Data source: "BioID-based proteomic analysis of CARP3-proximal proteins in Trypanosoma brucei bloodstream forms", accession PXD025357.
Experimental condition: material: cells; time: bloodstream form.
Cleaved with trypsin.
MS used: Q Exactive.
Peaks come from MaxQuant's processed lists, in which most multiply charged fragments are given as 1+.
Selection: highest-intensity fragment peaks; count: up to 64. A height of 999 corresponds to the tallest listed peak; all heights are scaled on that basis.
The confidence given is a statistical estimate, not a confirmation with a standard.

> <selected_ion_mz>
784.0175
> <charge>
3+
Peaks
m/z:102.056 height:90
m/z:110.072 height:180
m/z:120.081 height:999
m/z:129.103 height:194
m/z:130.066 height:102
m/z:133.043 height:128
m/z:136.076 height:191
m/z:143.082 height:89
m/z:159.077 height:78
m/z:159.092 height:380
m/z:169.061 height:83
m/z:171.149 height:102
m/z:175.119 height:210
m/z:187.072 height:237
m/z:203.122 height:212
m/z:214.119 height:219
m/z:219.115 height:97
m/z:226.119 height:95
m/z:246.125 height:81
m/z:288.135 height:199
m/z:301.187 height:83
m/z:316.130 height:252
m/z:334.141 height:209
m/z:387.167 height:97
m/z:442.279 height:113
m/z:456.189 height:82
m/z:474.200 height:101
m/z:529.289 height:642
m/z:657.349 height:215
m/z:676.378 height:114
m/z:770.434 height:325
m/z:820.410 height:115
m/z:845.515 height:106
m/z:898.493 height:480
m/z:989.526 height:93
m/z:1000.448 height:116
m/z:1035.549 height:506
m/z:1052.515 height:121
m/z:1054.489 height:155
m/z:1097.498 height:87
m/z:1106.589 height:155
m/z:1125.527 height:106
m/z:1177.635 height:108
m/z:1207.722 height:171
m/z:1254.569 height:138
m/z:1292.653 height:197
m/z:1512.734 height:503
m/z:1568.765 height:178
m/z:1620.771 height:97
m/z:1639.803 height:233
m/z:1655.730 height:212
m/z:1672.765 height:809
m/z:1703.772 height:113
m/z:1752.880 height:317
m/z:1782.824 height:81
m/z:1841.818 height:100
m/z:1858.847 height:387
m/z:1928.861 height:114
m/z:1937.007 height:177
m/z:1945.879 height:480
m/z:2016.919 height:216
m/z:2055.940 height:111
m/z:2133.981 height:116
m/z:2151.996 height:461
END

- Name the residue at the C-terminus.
  R, arginine.

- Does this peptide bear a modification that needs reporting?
  Yes. Present: carbamidomethylation on C7.

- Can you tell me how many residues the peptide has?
  A total of 20 residues.

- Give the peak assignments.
  y1 175.119, y4 529.289, y5 657.349, y6 770.434, y7 898.493, y8 1035.549, y9 1106.589, y10 1177.635, y11 1292.653, y13 1512.734, y14 1672.765, y15 1858.847, y16 1945.879, y17 2016.919, b2 187.072, b3 334.141, y14-NH3 1655.730, y15-NH3 1841.818, y16-NH3 1928.861, y17-NH3++ 1000.448, b2-H2O 169.061, b3-H2O 316.130, b4-H2O 387.167, b5-H2O 474.200, a1 102.056, a2 159.077, AA internal 143.082, FA internal 219.115, QP internal 226.119, imm H 110.072, imm F 120.081, imm C(cam) 133.043, imm Y 136.076, imm W 159.092

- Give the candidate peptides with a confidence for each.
  1. EGFASWC(cam)GYDAAHQLQPAWR (confidence 99%)

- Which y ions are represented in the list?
  y1, y4, y5, y6, y7, y8, y9, y10, y11, y13, y14, y15, y16 and y17.

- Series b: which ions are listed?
  b2 and b3.